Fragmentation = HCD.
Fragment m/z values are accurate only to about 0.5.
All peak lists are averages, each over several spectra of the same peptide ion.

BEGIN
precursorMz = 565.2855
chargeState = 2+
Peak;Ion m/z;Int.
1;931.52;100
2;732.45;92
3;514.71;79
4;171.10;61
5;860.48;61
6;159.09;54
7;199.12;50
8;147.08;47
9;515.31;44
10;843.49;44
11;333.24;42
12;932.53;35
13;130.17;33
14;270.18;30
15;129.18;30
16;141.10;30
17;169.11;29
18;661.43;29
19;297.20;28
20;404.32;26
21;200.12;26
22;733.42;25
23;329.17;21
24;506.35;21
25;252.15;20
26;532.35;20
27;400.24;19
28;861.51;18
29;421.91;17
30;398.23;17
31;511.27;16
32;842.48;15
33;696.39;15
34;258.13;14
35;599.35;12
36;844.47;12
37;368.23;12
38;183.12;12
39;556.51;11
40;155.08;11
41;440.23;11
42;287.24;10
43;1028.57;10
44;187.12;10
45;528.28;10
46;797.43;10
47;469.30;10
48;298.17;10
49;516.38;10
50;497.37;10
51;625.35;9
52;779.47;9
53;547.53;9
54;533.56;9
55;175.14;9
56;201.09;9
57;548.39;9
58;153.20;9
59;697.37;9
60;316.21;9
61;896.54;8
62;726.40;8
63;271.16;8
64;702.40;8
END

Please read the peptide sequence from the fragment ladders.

The precursor m/z of 565.2855 at charge 2+ translates to a neutral mass of 1128.556 Da.

Here is the y series, read from the C-terminus and starting from water plus a proton (19.018):
y1 147.08: +128.06 = K/Q
y2 333.24: +186.16 = W
y3 404.32: +71.08 = A
y4 532.35: +128.03 = K/Q
y5 661.43: +129.08 = E
y6 732.45: +71.02 = A
y7 860.48: +128.03 = K/Q
y8 931.52: +71.04 = A
y9 1028.57: +97.05 = P
Taking the last y ion from MH+ leaves 100.99 = T

b ladder as read from the N-terminus, with a proton (1.007) as the base:
b2 199.12: +198.11 = maybe P + T, or V + V; order not shown
b3 270.18: +71.06 = A
b4 398.23: +128.05 = K/Q
b5 469.30: +71.07 = A
b7 726.40: +257.10 = maybe A + W, or E + K/Q, or R + T; order not shown
b8 797.43: +71.03 = A
From the last b ion to the whole peptide (MH+, less water): 314.12 = maybe K/Q + W; order not shown

With a calculated mass of 1128.556 Da, TPAQAEQAWK is the matched peptide. The ladders do not distinguish K from Q.

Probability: 99%
Fragment matches: y1-H2O = 129.18, y1-NH3 = 130.17, y1 = 147.08, imm(W) = 159.09, a2 = 171.10, b2 = 199.12, b3-H2O = 252.15, b3 = 270.18, y2-NH3 = 316.21, y2 = 333.24, b4 = 398.23, y3 = 404.32, b5 = 469.30, y9++ = 514.71, y4 = 532.35, prec-H2O++ = 556.51, y5 = 661.43, b7 = 726.40, y6 = 732.45, y6 M+1 = 733.42, b8-H2O = 779.47, b8 = 797.43, y7-H2O = 842.48, y7-NH3 = 843.49, y7-NH3 M+1 = 844.47, y7 = 860.48, y7 M+1 = 861.51, y8 = 931.52, y8 M+1 = 932.53, y9 = 1028.57